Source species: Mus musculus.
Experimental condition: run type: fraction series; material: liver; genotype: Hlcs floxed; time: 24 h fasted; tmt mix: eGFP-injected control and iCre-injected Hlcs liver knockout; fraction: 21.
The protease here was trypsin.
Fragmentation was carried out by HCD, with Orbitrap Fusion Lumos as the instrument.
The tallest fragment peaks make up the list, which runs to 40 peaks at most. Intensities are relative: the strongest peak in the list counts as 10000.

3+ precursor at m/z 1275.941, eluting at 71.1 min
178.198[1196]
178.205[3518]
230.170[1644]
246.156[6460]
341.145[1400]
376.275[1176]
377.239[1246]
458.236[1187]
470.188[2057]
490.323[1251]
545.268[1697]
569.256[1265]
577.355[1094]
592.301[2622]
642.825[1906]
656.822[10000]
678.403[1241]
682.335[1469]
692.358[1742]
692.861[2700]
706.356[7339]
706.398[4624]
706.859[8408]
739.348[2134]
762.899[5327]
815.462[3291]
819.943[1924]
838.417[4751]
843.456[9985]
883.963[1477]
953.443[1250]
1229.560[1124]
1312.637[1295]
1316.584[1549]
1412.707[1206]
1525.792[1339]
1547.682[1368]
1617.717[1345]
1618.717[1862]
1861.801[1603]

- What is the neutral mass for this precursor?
  (m/z − 1.00728) × 3 = 3824.801 Da.

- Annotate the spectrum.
  m/z 246.16: y2 +AR
m/z 458.24: y4 +PD
m/z 545.27: y5 +S
m/z 739.35: y7 +GH
m/z 838.42: y8 +V
m/z 953.44: y9 +D
m/z 1229.56: y11 +FE
m/z 1316.58: y12 +S
m/z 1617.72: y15 +ATE
m/z 377.24: b1 +(+229.16)-F
m/z 490.32: b2 +L
m/z 577.36: b3 +S
m/z 706.40: b4 +E
m/z 843.46: b5 +H
m/z 592.30: b9++
m/z 1312.64: b10 +E
m/z 656.82: b10++
m/z 706.36: b11++ +V
m/z 762.90: b12++ +L
m/z 883.96: b14++ +LE
m/z 678.40: a4
m/z 815.46: a5
m/z 341.15: int PGGE
m/z 470.19: int PGGEE
m/z 569.26: int PGGEEV
m/z 230.17: whole tag
m/z 706.86: b11++ M+1
m/z 1618.72: y15 M+1

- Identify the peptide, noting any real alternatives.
  (+229.16)-FLSEHPGGEEVLLEQAGADATESFEDVGHSPDAR [confident, 99%]

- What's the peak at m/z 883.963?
  Assignment for m/z 883.963: b14++, i.e. the first 14 residues (FLSEHPGGEEVLLE), charge 2+.

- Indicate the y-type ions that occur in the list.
  y2, y4, y5, y7, y8, y9, y11, y12 and y15.

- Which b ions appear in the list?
  b1, b2, b3, b4, b5, b9, b10, b11, b12 and b14.